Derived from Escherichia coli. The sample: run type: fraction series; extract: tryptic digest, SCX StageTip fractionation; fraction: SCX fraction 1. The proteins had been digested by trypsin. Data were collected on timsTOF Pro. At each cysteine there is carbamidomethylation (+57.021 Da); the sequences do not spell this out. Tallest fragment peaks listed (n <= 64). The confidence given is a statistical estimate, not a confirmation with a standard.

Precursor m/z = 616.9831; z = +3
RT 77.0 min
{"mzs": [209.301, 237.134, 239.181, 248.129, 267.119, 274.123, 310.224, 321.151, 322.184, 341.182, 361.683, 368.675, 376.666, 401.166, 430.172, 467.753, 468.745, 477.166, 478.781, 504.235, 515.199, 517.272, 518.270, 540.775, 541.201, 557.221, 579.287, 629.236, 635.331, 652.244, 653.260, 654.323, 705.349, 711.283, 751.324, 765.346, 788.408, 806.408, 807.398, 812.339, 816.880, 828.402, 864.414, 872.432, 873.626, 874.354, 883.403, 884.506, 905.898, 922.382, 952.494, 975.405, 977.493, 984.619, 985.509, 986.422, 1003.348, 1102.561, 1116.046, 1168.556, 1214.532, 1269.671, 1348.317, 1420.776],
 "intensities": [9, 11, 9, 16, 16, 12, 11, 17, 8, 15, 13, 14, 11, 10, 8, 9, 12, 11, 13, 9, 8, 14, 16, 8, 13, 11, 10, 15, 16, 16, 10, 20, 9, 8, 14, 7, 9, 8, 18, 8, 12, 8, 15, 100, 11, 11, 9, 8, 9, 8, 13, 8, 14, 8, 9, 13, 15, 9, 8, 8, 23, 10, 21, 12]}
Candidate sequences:
* VHDLDGNLIFAHNLDR: fairly confident, 90%
Mods: none
Bond coverage: 7 of 15
Species: Escherichia coli
Observed mass: 1847.927 Da
Order not fixed by the main ion series: V1-H2, D3-D5, G6-N7, F10-A11, N13-R16
Explained peaks: 517.27 -> y4+, 654.32 -> y5+, 872.43 -> y7+, 985.51 -> y8+, 1269.67 -> y11+, 635.33 -> y11++, 237.13 -> b2+, 751.32 -> b7+, 864.41 -> b8+, 977.49 -> b9+, 401.17 -> DLDG internal